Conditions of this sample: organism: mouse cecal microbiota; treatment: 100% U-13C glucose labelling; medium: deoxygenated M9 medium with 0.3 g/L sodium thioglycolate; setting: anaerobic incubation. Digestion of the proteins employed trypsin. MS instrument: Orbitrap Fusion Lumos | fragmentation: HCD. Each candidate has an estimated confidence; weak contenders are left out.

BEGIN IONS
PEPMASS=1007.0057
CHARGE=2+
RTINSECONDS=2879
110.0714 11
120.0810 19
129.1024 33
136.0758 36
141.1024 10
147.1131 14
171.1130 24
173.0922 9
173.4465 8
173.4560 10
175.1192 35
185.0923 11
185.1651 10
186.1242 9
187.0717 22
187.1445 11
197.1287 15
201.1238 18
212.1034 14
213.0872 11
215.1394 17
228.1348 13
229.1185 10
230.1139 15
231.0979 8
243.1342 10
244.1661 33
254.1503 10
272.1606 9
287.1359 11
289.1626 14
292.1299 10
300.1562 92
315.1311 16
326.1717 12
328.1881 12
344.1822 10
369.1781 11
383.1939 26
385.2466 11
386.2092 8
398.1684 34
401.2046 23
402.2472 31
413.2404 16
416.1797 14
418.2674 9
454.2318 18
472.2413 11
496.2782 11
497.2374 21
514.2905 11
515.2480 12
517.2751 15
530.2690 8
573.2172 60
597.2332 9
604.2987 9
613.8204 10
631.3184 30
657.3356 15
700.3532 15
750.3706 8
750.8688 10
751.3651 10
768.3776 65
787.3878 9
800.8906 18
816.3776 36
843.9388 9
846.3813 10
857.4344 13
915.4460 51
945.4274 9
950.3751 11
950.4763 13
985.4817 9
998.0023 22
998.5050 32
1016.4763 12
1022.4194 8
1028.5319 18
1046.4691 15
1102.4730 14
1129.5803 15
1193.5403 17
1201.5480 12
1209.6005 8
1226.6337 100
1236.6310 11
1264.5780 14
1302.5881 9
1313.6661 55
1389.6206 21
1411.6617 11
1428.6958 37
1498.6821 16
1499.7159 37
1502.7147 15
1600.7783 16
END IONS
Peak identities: 110.0714 imm H, 120.0810 imm F, 171.1130 b2, 173.0922 int. TA, 175.1192 y1, 185.0923 int. SP, 187.0717 int. GE, 187.1445 int. LT-CO, 197.1287 int. LT-H2O, 201.1238 int. DI-CO, 215.1394 int. LT, 228.1348 int. IN, 229.1185 int. DI, 243.1342 int. EL, 272.1606 a3, 289.1626 y2, 300.1562 b3, 326.1717 int. ELT-H2O, 344.1822 int. ELT, 385.2466 a4, 401.2046 int. GELT, 402.2472 y3, 413.2404 b4, 496.2782 b5-H2O, 514.2905 b5, 517.2751 y4, 613.8204 y10++, 631.3184 y5, 657.3356 y11++, 700.3532 b7, 750.3706 y13++, 750.8688 y13++ iso1, 751.3651 y13++ iso2, 768.3776 y6, 787.3878 b8, 800.8906 y14++, 857.4344 y15++, 915.4460 y7, 985.4817 b10, 998.0023 precursor-H2O++, 998.5050 precursor-NH3++, 1028.5319 y8, 1129.5803 y9, 1209.6005 y10-NH3, 1226.6337 y10, 1313.6661 y11, 1411.6617 y12-NH3, 1428.6958 y12, 1499.7159 y13, 1600.7783 y14
Assignment: IGELTADSPTLFHNDINR
Certainty: very high, 99%
Could also be: none found
Modified residues: none | Chemical formula: C87H137N25O30 | Bond coverage: 16 of 17 | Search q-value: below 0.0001 | Observed mass: 2011.997 Da